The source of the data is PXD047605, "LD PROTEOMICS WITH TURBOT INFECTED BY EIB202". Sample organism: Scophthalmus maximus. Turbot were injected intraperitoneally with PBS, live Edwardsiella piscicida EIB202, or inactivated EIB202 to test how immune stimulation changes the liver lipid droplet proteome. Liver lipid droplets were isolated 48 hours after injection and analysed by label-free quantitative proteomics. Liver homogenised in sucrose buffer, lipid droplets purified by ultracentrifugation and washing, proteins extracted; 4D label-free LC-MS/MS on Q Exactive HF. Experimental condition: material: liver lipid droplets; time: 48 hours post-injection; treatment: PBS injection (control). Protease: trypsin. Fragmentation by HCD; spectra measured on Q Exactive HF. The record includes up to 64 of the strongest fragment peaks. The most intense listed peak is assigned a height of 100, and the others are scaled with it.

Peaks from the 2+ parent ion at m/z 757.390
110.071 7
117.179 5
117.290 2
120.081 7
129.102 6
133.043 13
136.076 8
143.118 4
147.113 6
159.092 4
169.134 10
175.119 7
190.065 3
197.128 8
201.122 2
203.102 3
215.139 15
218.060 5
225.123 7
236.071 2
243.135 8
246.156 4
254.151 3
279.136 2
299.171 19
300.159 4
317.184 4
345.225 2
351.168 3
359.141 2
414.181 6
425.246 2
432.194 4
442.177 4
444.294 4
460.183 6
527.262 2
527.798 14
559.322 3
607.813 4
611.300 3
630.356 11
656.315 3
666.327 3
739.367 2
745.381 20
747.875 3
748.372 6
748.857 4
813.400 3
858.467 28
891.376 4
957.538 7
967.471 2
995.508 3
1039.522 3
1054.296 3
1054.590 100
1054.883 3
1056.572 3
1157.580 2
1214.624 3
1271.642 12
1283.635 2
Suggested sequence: ELGC[+57.0215]PVIDADVVAR [almost certain, 99%]
Modified residues: carbamidomethylation on C4
Formula: C64H108N18O22S
Theoretical neutral mass: 1512.7606 Da
Intensity explained: 69%
Bond coverage: 12 of 13
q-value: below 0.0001
Taxon: Scophthalmus maximus
Observed mass: 1512.765 Da
Residues the ladder does not order: E1-L2
Peak annotations: 133.043 [imm(C(cam))], 169.134 [int. PV-CO], 175.119 [y1], 190.065 [int. GC[+57.0215]-CO], 197.128 [int. PV], 215.139 [a2], 218.060 [int. GC[+57.0215]], 225.123 [b2-H2O], 243.135 [b2], 246.156 [y2], 300.159 [b3], 345.225 [y3], 414.181 [int. GC[+57.0215]PV], 432.194 [a4], 442.177 [b4-H2O], 444.294 [y4], 460.183 [b4], 527.798 [y10 2+], 559.322 [y5], 607.813 [y11 2+], 611.300 [int. PVIDAD], 630.356 [y6], 656.315 [b6], 745.381 [y7], 858.467 [y8], 957.538 [y9], 1054.590 [y10], 1214.624 [y11], 1271.642 [y12]